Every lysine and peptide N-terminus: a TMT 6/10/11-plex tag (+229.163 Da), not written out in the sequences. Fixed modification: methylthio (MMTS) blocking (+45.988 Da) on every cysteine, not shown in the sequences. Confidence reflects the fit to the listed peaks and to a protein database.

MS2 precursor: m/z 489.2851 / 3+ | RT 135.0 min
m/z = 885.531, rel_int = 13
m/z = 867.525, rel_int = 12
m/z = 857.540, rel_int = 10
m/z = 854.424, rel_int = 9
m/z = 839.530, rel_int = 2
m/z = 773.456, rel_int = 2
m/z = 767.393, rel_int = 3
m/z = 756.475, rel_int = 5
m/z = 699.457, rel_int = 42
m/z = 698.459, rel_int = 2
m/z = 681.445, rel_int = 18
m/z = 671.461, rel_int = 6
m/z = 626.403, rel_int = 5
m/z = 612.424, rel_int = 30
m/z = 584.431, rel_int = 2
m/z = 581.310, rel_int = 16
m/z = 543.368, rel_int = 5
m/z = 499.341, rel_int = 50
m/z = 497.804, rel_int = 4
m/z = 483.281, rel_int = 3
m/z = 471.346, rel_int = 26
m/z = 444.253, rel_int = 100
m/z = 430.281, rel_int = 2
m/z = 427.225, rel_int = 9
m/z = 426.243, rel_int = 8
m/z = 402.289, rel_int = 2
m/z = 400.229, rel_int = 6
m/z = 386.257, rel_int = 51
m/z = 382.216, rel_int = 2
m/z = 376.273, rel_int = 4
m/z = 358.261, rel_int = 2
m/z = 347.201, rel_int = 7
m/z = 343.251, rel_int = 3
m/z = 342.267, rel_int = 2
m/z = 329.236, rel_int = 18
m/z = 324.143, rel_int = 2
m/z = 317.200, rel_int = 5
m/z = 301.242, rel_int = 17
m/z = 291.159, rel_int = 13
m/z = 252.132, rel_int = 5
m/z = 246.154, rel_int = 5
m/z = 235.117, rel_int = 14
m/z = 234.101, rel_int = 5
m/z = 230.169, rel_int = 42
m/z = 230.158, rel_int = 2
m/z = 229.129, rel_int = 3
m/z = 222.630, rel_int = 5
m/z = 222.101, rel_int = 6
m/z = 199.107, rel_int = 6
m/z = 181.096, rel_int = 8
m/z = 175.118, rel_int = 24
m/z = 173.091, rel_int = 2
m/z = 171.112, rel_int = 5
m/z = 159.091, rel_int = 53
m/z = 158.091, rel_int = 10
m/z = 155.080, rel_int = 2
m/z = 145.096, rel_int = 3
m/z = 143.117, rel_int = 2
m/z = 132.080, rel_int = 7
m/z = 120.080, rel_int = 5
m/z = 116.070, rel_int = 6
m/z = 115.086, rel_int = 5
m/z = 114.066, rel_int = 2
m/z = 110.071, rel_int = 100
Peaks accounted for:
175.118  y1 +R
246.154  y2 +A
347.201  y3 +T
444.253  y4 +P
222.630  y4^2+
581.310  y5 +H
291.159  y5^2+
767.393  y6 +W
854.424  y7 +S
329.236  b1 +V
386.257  b2 +G
499.341  b3 +I
612.424  b4 +L
699.457  b5 +S
885.531  b6 +W
158.091  y1-17
229.129  y2-17
426.243  y4-18
427.225  y4-17
681.445  b5-18
867.525  b6-18
301.242  a1
358.261  a2
471.346  a3
584.431  a4
671.461  a5
857.540  a6
483.281  p-18^3+
143.117  internal GI-28
145.096  internal TA-28
155.080  internal TA-18
171.112  internal GI
173.091  internal TA
181.096  internal PT-18
199.107  internal PT
235.117  internal HP
324.143  internal WH
110.071  Imm-H
159.091  Imm-W
230.169  whole tag
Assignment: VGILSWHPTAR (prob. 99%)
Modifications: only the fixed ones; Molecular formula: C65[13C]4H109N18[15N]O16; Calculated monoisotopic mass: 1464.8404 Da; Precursor error: -4.7 ppm; Matched intensity: 89%; Backbone bonds with an ion: 10 of 10; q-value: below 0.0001

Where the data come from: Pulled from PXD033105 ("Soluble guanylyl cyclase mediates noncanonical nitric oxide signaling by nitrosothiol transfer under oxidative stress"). The study covers Mus musculus and Rattus norvegicus. The study asks how soluble guanylyl cyclase (GC1) alpha subunit transfers nitrosothiols to other proteins (transnitrosation) under oxidative stress, including to oxidized thioredoxin 1 and RhoA. Cysteine S-nitrosation targets were identified by TMT-labelled quantitative proteomics with biotin-switch enrichment of modified peptides. The protease here was trypsin. Mass spectrometer used: Q Exactive HF.